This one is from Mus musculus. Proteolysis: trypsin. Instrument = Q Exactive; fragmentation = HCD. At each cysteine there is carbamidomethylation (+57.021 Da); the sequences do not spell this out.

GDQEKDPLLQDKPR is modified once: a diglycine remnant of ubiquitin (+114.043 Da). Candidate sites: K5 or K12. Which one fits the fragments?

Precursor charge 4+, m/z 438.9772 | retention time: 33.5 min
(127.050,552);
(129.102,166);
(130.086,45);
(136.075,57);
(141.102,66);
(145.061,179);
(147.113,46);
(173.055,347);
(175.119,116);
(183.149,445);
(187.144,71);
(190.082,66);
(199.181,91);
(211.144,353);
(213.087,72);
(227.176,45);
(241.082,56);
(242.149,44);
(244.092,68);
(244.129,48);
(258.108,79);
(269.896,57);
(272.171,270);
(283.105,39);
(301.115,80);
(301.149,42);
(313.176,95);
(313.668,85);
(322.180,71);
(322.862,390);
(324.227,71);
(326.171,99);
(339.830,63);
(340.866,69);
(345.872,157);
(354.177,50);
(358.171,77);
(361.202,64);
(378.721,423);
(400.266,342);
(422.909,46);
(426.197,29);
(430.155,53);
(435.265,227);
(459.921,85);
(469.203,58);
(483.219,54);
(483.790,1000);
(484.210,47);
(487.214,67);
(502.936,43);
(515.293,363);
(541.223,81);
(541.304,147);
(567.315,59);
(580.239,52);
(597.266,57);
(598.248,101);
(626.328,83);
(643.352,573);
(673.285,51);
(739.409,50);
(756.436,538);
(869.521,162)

The modification is assigned to K5: GDQEK[GG]DPLLQDKPR. Supporting ion data: y8(2+) at 483.790, y5 at 643.352 and y6 at 756.436. Fit: K5, not K12.

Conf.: 99%
Peaks accounted for: 145.061 is a2 | 173.055 is b2 | 175.119 is y1 | 183.149 is PL-CO internal | 199.181 is LL-CO internal | 211.144 is PL internal | 213.087 is DP internal | 227.176 is LL internal | 242.149 is LQ internal | 244.092 is DQ internal | 244.129 is DK internal | 258.108 is QE internal | 272.171 is y2 | 283.105 is b3-H2O | 301.115 is b3 | 313.176 is y5-H2O(2+) | 313.668 is y5-NH3(2+) | 322.180 is y5(2+) | 322.862 is y8(3+) | 324.227 is PLL internal | 326.171 is DPL internal | 358.171 is K[GG]D internal | 361.202 is y9(3+) | 378.721 is y6(2+) | 400.266 is y3 | 430.155 is b4 | 435.265 is y7(2+) | 469.203 is EK[GG]D-H2O internal | 483.790 is y8(2+) | 487.214 is EK[GG]D internal | 515.293 is y4 | 541.304 is y9(2+) | 567.315 is PLLQD internal | 626.328 is y5-NH3 | 643.352 is y5 | 739.409 is y6-NH3 | 756.436 is y6 | 869.521 is y7